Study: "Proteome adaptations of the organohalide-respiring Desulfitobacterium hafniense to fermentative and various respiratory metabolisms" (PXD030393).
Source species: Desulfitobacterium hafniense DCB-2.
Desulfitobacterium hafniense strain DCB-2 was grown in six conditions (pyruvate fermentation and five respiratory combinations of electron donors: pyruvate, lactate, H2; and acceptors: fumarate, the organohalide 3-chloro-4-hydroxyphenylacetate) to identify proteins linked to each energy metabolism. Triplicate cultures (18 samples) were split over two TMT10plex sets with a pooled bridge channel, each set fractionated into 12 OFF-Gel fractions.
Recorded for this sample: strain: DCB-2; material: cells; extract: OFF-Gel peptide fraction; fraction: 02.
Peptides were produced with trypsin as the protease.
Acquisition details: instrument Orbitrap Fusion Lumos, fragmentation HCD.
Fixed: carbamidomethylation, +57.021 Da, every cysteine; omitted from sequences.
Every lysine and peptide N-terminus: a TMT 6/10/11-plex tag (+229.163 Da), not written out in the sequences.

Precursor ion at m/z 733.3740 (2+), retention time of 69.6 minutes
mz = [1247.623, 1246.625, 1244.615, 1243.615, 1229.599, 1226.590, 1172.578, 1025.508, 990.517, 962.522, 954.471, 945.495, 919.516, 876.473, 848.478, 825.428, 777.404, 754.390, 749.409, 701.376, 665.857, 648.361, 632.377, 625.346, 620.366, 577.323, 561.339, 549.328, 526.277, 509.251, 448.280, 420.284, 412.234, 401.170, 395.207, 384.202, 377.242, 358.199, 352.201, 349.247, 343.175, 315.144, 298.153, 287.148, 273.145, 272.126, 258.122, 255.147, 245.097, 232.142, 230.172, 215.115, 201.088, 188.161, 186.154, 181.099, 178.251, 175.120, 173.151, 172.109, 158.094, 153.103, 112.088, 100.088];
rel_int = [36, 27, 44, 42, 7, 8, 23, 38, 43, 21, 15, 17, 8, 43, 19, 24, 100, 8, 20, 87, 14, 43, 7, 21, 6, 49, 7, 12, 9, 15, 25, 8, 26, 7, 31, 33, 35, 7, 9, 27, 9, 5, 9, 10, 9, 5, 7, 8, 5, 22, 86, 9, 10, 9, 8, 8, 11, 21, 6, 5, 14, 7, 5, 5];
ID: FAEAEVNPM[+15.9949]GR (prob. 0.99)
Modifications: oxidation on M9; Chemical formula: C60[13C]4H101N16[15N]O20S; Monoisotopic mass: 1464.7234 Da; Error: +6.8 ppm; Matched intensity: 64%; Protein match: DNA topoisomerase (ATP-hydrolyzing) (Dhaf_2677, B8FW91); Protein positions: 669-679; Residues whose order the peaks leave open: P8-M9
Fragment ions: 777.404: b(5), 701.376: precursor-CH4SO++, 230.172: whole tag, 577.323: b(3), 876.473: b(6), 648.361: b(4), 990.517: b(7), 1025.508: y(10)-CH4SO, 377.242: b(1), 349.247: a(1), 412.234: y(4)-CH4SO, 448.280: b(2), 825.428: y(8)-CH4SO, 232.142: y(2), 625.346: y(6)-CH4SO, 962.522: a(7), 175.120: y(1), 749.409: a(5), 848.478: a(6), 954.471: y(9)-CH4SO, 158.094: y(1)-NH3, 549.328: a(3), 215.115: y(2)-NH3, 526.277: y(5)-CH4SO, 754.390: y(7)-CH4SO, 420.284: a(2), 401.170: internal AEAE, 620.366: a(4), 112.088: Imm-R-NH3, 272.126: internal AEA